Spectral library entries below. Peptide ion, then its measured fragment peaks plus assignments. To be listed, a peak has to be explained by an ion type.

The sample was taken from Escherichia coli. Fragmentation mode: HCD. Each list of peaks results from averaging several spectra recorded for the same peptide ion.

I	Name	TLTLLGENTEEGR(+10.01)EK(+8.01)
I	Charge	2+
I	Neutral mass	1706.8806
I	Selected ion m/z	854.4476
102.05: 9 imm(E)
137.12: 46 y1-18
155.13: 20 y1
187.14: 100 a2
197.13: 20 b2-18
215.14: 73 b2
266.16: 5 y2-18
298.18: 58 b3-18
316.19: 34 b3
411.26: 18 b4-18
429.27: 5 b4
507.30: 16 y4
636.34: 11 y5
765.38: 6 y6
866.43: 9 y7
963.45: 5 y8-17
980.47: 17 y8
1109.52: 9 y9
1148.52: 10 y10-18
1166.54: 60 y10
1279.62: 26 y11
1392.70: 6 y12
1493.75: 6 y13
$$$$
Estimated probability: 0.99

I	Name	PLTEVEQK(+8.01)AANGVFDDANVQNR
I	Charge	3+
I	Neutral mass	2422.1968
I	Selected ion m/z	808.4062
101.07: 7 imm(Q)
112.09: 4 imm(R-17)
120.08: 6 imm(F)
158.09: 3 y1-17
175.12: 22 y1
183.15: 15 a2
211.14: 13 b2
272.13: 7 y2-17
289.16: 12 y2
294.18: 9 b3-18
312.19: 9 b3
326.17: 3 internal LTE-18
330.17: 7 internal TEV
344.18: 30 internal LTE
400.19: 5 y3-17
417.22: 20 y3
423.22: 8 b4-18
441.23: 22 b4
516.29: 12 y4
540.30: 11 b5
613.30: 4 y5-17
615.31: 5 b12-17^2
630.33: 11 y5
669.34: 8 b6
684.34: 7 y6-17
701.37: 97 y6
797.40: 7 b7
802.41: 11 precursor-18^3
816.39: 67 y7
931.42: 18 y8
1078.49: 29 y9
1177.55: 11 y10
1234.58: 100 y11
$$$$
Estimated probability: 0.99

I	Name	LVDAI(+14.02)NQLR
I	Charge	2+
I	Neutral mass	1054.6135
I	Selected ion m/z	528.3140
84.04: 6 imm(Q-17)
86.10: 100 imm(L/I)
87.06: 1 imm(N)
88.04: 1 imm(D)
101.07: 4 imm(Q)
112.09: 2 imm(R-17)
158.09: 2 y1-17
159.08: 6 internal DA-28
175.12: 15 y1
185.16: 71 a2
187.07: 4 internal DA
187.11: 1 internal VD-28
213.16: 16 b2
215.10: 3 internal VD
243.11: 2 internal NQ
271.18: 1 y2-17
286.14: 3 internal VDA
288.20: 3 y2
314.17: 2 internal DAI(+14.02)
328.19: 10 b3
371.23: 1 a4
399.22: 3 b4
416.26: 3 y3
513.28: 3 y4-17
530.30: 14 y4
657.40: 10 y5
728.44: 15 y6
826.45: 1 y7-17
843.47: 39 y7
942.54: 3 y8
$$$$
Estimated probability: 0.99